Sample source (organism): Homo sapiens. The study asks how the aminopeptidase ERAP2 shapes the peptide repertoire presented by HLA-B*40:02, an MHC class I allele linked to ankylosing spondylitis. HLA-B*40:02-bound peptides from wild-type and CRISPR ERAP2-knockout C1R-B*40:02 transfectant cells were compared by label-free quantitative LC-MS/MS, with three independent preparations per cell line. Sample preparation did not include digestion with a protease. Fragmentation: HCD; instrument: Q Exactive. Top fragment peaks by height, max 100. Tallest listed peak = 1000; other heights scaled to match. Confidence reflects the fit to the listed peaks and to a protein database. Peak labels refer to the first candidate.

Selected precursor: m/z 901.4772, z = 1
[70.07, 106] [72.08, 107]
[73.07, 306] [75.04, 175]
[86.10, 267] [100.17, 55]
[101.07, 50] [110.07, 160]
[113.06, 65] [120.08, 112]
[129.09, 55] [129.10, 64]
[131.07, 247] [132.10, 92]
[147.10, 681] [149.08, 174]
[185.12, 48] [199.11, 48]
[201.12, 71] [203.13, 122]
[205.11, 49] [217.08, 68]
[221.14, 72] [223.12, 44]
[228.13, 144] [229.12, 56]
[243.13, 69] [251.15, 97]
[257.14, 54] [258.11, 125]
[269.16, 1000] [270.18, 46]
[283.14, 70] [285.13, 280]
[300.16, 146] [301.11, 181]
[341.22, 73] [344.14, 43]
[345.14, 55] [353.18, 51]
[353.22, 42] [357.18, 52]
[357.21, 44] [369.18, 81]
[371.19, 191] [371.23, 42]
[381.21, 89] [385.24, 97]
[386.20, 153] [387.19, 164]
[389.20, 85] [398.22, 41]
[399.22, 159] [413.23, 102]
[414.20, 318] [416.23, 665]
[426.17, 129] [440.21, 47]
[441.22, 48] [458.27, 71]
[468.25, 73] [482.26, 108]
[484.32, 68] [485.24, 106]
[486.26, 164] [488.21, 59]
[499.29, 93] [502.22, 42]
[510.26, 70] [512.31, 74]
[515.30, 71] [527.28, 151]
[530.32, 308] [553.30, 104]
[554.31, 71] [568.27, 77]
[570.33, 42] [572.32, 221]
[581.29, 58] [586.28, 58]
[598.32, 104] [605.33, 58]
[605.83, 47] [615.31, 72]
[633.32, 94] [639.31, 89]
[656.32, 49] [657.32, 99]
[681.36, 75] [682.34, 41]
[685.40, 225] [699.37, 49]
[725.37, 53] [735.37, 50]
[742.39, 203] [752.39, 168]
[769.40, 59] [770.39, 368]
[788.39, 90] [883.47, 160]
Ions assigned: 269.16: y2; 416.23: y3; 770.39: b7; 86.10: imm L/I; 685.40: y6; 572.32: y5; 742.39: a7; 387.19: b4; 486.26: b5; 110.07: imm H; 883.47: precursor-H2O; 399.22: internal-EIGV; 300.16: internal-EIG; 120.08: imm F; 72.08: imm V; 251.15: y2-H2O; 633.32: b6; 132.10: y1; 369.18: b4-H2O; 615.31: b6-H2O; 515.30: y4; 217.08: b2; 605.33: a6; 441.22: internal-GVFH; 270.18: internal-IGV
Match: SEIGVFHL (secure)
Calculated mass: 900.4705 Da; Explained intensity: 39%; Bond coverage: 6 of 7; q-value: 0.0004